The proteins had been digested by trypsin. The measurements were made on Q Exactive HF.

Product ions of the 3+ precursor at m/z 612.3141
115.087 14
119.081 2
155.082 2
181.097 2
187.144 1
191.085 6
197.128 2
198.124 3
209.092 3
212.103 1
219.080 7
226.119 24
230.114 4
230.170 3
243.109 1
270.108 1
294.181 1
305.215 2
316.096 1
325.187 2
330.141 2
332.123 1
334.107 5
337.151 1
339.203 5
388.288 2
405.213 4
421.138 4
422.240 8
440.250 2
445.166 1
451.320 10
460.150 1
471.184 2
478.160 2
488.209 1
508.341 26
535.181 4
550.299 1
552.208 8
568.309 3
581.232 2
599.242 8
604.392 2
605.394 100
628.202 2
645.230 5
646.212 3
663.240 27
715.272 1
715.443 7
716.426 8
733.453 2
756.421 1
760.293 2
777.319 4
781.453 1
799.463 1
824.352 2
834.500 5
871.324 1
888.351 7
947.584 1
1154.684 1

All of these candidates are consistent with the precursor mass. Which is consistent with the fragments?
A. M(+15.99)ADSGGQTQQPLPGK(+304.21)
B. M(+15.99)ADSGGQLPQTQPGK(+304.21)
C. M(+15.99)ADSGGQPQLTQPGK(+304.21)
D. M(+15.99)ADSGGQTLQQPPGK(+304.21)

It is C, M(+15.99)ADSGGQPQLTQPGK(+304.21).

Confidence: 0.99
Assignments: y1 +K(+304.21) = 451.320, y2 +G = 508.341, y3 +P = 605.394, y4 +Q = 733.453, y5 +T = 834.500, y6 +L = 947.584, b2 +M(+15.99)A = 219.080, b3 +D = 334.107, b4 +S = 421.138, b5 +G = 478.160, b6 +G = 535.181, b7 +Q = 663.240, b8 +P = 760.293, b9 +Q = 888.351, y4-H2O = 715.443, y4-NH3 = 716.426, y8-H2O = 1154.684, b2-CH4SO = 155.082, b3-CH4SO = 270.108, b3-H2O = 316.096, b5-H2O = 460.150, b6-CH4SO = 471.184, b7-CH4SO = 599.242, b7-H2O = 645.230, b7-NH3 = 646.212, b9-CH4SO = 824.352, b9-NH3 = 871.324, a2 = 191.085, int(QP-CO) = 198.124, int(TQ-H2O) = 212.103, int(QP) = 226.119, int(TQ) = 230.114, int(GGQ) = 243.109, int(SGGQ) = 330.141, int(PQL) = 339.203, int(PQLT) = 440.250, int(PQLTQ) = 568.309, intact tag = 305.215